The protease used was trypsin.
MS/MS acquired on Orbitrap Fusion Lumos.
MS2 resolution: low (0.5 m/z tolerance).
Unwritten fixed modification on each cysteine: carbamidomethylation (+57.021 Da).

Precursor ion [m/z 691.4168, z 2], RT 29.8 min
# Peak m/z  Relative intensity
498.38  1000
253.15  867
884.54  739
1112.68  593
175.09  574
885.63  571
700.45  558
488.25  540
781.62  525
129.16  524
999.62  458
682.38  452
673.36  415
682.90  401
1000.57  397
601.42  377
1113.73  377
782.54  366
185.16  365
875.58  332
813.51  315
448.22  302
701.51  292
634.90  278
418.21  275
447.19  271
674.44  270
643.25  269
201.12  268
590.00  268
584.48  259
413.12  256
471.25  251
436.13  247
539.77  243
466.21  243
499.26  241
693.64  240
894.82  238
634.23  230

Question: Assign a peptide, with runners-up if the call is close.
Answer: LRLDALVIQQGR, 99%

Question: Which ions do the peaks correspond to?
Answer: 175.09 y1 +R | 488.25 y4 +QQG | 601.42 y5 +I | 700.45 y6 +V | 813.51 y7 +L | 884.54 y8 +A | 999.62 y9 +D | 1112.68 y10 +L | 634.90 y11^2 +R | 498.38 b4 | 781.62 b7 +ALV | 471.25 y4-NH3 | 253.15 b2-NH3 | 499.26 b4 13C | 701.51 y6 13C | 1113.73 y10 13C

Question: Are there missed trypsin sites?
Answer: The chain stayed uncut after R2, which makes 1.

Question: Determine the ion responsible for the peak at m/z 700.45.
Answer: The identity of the m/z 700.45 peak is y6: the last 6 residues (VIQQGR), charge 1+.